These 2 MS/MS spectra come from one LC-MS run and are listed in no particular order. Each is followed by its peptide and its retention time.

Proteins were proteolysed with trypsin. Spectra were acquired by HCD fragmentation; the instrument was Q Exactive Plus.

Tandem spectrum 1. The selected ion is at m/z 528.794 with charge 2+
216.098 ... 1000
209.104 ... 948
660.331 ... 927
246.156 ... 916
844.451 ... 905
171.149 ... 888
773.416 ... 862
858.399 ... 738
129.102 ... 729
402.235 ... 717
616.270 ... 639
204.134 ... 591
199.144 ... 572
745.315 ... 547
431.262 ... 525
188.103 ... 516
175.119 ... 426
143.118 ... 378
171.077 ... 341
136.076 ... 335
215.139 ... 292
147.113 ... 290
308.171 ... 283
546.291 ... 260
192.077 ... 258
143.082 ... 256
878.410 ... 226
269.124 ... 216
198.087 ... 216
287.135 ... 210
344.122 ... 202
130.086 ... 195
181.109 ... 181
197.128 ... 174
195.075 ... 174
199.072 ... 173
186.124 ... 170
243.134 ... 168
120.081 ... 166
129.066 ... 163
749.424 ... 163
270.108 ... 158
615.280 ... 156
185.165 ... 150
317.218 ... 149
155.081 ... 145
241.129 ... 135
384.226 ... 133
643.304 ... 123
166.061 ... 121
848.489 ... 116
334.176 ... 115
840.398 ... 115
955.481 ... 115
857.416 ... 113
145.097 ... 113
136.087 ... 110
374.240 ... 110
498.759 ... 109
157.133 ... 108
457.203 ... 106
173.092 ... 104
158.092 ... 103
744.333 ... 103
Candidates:
  AHVAYIPTGK [very strong]
Identified fragments:
y1-H2O 129.102
y1-NH3 130.086
immonium Y 136.076
y1 147.113
a2 181.109
y2-H2O 186.124
y2 204.134
b2 209.104
b3 308.171
y4-H2O 384.226
y4 402.235
y7 749.424
y8 848.489
tR = 24.3 min

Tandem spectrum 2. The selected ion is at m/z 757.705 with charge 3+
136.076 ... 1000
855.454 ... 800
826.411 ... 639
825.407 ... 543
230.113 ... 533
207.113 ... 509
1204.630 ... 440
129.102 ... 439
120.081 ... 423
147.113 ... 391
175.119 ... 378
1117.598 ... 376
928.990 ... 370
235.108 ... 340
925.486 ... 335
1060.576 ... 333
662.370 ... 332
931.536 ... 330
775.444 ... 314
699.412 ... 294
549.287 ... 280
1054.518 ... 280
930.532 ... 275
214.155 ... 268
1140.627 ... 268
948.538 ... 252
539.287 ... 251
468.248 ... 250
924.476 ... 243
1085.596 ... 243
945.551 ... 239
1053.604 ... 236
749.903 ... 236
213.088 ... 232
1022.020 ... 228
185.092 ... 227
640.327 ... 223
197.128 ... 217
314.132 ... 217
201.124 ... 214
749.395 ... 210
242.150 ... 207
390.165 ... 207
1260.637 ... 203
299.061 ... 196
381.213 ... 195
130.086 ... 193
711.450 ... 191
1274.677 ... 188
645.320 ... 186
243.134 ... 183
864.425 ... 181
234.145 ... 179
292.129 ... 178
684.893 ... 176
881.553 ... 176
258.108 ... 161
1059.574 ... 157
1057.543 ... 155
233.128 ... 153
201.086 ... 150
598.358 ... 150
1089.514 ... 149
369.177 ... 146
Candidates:
  TQVTNTPYEALEVGQTASFSK [very strong]
Identified fragments:
immonium F 120.081
y1-H2O 129.102
y1-NH3 130.086
immonium Y 136.076
y1 147.113
b2-NH3 213.088
b2 230.113
y2 234.145
y3 381.213
int. PYE 390.165
y4 468.248
y5 539.287
y6 640.327
b6 645.320
y8 825.407
y16++ 864.425
y9 924.476
tR = 49.8 min